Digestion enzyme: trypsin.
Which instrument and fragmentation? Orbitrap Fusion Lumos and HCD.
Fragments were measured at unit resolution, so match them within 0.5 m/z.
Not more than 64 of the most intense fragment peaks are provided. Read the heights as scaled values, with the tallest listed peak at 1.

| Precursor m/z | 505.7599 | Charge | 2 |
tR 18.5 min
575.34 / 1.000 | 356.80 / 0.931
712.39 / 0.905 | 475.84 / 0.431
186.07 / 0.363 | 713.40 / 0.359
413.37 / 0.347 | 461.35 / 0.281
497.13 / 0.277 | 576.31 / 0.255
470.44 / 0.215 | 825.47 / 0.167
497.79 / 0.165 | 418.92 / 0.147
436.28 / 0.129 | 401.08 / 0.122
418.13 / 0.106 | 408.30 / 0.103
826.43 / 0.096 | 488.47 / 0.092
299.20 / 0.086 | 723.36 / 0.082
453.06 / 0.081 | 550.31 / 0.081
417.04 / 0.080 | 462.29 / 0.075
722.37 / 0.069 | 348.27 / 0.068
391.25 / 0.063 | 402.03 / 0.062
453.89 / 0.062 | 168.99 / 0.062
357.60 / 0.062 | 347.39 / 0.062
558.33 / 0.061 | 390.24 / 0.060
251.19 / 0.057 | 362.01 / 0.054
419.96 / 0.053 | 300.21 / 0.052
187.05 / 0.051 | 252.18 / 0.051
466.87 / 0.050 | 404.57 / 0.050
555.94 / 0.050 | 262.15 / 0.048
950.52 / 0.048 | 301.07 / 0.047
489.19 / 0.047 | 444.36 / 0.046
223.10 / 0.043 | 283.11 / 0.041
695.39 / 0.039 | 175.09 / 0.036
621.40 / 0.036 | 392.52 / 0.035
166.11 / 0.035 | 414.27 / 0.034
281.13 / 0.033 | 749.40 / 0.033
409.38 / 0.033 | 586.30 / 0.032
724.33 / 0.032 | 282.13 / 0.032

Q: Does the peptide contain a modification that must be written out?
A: Modifications to report: none.

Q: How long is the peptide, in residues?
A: Its length is 9 residues.

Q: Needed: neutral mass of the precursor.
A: From (m/z − 1.00728) × 2 we get 1009.505 Da.

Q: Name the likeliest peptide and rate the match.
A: ANIHNAQSR - 99%

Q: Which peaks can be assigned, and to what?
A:
175.09: y1
186.07: b2
262.15: y2
281.13: b3-H2O
299.20: b3
356.80: y6++
390.24: y3
408.30: a4
413.37: y7++
418.92: b8++
436.28: b4
461.35: y4
462.29: y4 iso1
470.44: y8++
497.13: precursor-H2O++
550.31: b5
558.33: y5-NH3
575.34: y5
576.31: y5 iso1
621.40: b6
695.39: y6-NH3
712.39: y6
713.40: y6 iso1
749.40: b7
825.47: y7
826.43: y7 iso1

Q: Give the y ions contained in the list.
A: y1, y2, y3, y4, y5, y6, y7 and y8.

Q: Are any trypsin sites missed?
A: No missed cleavages.

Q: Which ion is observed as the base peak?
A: m/z 575.34 is identified as y5, representing the last 5 residues (NAQSR), charge 1+.

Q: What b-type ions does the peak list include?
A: b2, b3, b4, b5, b6, b7 and b8.